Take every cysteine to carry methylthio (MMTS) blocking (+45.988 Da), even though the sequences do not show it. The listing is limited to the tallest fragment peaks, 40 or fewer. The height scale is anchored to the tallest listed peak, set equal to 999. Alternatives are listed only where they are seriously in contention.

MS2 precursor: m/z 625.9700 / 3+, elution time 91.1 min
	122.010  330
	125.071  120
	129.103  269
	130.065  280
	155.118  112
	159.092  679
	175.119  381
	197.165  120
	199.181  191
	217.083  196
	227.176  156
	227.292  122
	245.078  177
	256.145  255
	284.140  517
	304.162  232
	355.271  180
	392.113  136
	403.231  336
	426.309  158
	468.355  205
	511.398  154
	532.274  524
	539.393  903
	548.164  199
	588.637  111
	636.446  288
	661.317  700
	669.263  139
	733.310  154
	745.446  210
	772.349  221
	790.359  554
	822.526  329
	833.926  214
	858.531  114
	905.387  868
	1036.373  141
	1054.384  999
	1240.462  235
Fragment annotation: 159.092 imm W, 175.119 y1, 199.181 internal LI-CO, 217.083 internal DE-CO, 227.176 internal LI, 245.078 internal DE, 256.145 internal PW-CO, 284.140 internal PW, 304.162 y2, 355.271 b3, 403.231 y3, 468.355 b4, 511.398 a5, 532.274 y4, 539.393 b5, 548.164 internal PWCD, 636.446 b6, 661.317 y5, 669.263 y10++, 772.349 y6-H2O, 790.359 y6, 822.526 b7, 905.387 y7, 1036.373 y8-H2O, 1054.384 y8, 1240.462 y9
Candidate: KLILAPWCDEEEVER (confidence 99%)
Chemical formula: C82H130N20O26S2
Calculated mass: 1874.8907 Da
Precursor mass error: -1.3 ppm
Share of listed intensity explained: 80%
Bond coverage: 12 of 14
Precursor neutral mass: 1874.888 Da
Residues the ladder does not order: K1-I3

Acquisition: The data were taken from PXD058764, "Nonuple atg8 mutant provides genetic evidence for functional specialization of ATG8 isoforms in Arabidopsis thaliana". Sample species: Arabidopsis thaliana. Conditions of this sample: strain: Col-0; material: seedlings, 7-day-old; extract: streptavidin pull-down of biotinylated proteins, on-bead trypsin digest. Digestion enzyme: trypsin. Measured on Orbitrap Exploris 480 (HCD).